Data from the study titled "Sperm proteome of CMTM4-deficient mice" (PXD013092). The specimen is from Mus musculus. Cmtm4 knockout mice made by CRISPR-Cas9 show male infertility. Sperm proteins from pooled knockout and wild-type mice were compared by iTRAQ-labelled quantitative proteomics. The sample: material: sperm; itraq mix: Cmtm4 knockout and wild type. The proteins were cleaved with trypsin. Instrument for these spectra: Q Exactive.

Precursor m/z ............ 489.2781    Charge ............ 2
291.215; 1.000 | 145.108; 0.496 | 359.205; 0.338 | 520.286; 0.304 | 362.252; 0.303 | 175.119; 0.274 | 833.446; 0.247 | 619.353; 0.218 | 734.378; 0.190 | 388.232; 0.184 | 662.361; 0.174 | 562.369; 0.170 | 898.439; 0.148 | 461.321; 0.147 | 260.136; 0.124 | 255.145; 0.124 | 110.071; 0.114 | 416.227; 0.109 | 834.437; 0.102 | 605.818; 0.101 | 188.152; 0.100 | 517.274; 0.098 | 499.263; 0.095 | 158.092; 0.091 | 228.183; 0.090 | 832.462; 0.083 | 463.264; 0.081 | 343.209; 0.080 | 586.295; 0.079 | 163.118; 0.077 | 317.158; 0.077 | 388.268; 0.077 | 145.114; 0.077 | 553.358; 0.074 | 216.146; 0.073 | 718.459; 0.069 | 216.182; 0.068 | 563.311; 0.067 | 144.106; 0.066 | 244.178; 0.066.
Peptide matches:
1. [+144.1021]-VDVGGDK[+144.1021] 99%
Modifications: an iTRAQ 4-plex tag on the N-terminus and an iTRAQ 4-plex tag on K7; Elemental formula: C36[13C]6H72N10[15N]2O14; Calculated monoisotopic mass: 976.5433 Da; Error: -1.7 ppm; Bonds covered: 5 of 6; Protein: Cystatin-B (Cstb, Q62426); Protein positions: 57-63; Neutral mass: 976.542 Da; Order taken from the database: G5-D6
Explained peaks:
291.215; 1.000 "y1" | 145.108; 0.496 "cleaved tag" | 359.205; 0.338 "b2" | 520.286; 0.304 "y4" | 362.252; 0.303 "?" | 175.119; 0.274 "?" | 833.446; 0.247 "?" | 619.353; 0.218 "y5" | 734.378; 0.190 "y6" | 388.232; 0.184 "y2-H2O" | 662.361; 0.174 "?" | 562.369; 0.170 "?" | 898.439; 0.148 "?" | 461.321; 0.147 "?" | 260.136; 0.124 "?" | 255.145; 0.124 "?" | 110.071; 0.114 "?" | 416.227; 0.109 "?" | 834.437; 0.102 "?" | 605.818; 0.101 "?" | 188.152; 0.100 "?" | 517.274; 0.098 "?" | 499.263; 0.095 "?" | 158.092; 0.091 "?" | 228.183; 0.090 "?" | 832.462; 0.083 "?" | 463.264; 0.081 "y3" | 343.209; 0.080 "?" | 586.295; 0.079 "?" | 163.118; 0.077 "?" | 317.158; 0.077 "?" | 388.268; 0.077 "?" | 145.114; 0.077 "?" | 553.358; 0.074 "?" | 216.146; 0.073 "?" | 718.459; 0.069 "?" | 216.182; 0.068 "a1" | 563.311; 0.067 "?" | 144.106; 0.066 "?" | 244.178; 0.066 "b1".